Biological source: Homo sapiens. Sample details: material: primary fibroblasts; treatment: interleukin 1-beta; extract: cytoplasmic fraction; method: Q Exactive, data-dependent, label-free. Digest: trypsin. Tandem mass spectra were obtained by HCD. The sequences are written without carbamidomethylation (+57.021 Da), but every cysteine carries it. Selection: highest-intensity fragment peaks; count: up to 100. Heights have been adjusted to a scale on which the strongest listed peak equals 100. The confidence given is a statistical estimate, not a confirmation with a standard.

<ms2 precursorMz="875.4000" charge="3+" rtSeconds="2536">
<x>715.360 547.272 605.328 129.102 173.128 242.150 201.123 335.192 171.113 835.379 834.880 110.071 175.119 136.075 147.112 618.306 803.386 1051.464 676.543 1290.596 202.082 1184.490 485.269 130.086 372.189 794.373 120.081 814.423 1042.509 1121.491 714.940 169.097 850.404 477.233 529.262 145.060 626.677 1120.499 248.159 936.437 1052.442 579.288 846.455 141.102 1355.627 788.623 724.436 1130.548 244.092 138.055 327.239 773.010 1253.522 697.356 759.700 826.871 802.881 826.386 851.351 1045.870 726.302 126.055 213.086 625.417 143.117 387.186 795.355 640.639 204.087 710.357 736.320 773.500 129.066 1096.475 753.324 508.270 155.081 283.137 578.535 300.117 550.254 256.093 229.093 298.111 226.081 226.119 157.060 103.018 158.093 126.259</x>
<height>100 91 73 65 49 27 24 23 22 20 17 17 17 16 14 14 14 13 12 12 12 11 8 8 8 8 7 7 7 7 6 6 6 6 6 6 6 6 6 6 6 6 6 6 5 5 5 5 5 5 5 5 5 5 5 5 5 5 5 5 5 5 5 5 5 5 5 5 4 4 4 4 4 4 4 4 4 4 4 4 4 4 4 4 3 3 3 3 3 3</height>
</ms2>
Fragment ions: 129.066 is internal AG | 129.102 is y1-H2O | 130.086 is y1-NH3 | 136.075 is immonium Y | 141.102 is internal PA-CO | 145.060 is internal SG | 147.112 is y1 | 169.097 is internal PA | 173.128 is a2 | 201.123 is b2 | 202.082 is internal NS | 213.086 is internal PD | 229.093 is internal GGN | 244.092 is internal N(deam)AG | 248.159 is y2 | 300.117 is internal PDS | 335.192 is y3 | 387.186 is b4 | 529.262 is y5-H2O | 547.272 is y5 | 550.254 is b5 | 618.306 is y6 | 697.356 is y7-H2O | 715.360 is y7 | 814.423 is y8 | 936.437 is b8 | 1042.509 is y11 | 1051.464 is b9 | 1253.522 is b11
Best match: SLADYRTEDSN(deam)AGNSGGNVPAPDSTK
Estimated confidence: tentative
Other contenders: SLADYRTEDSNAGNSGGNVPAPDSTK as its M+1 isotope, speculative
Organism: Homo sapiens
Observed mass: 2623.178 Da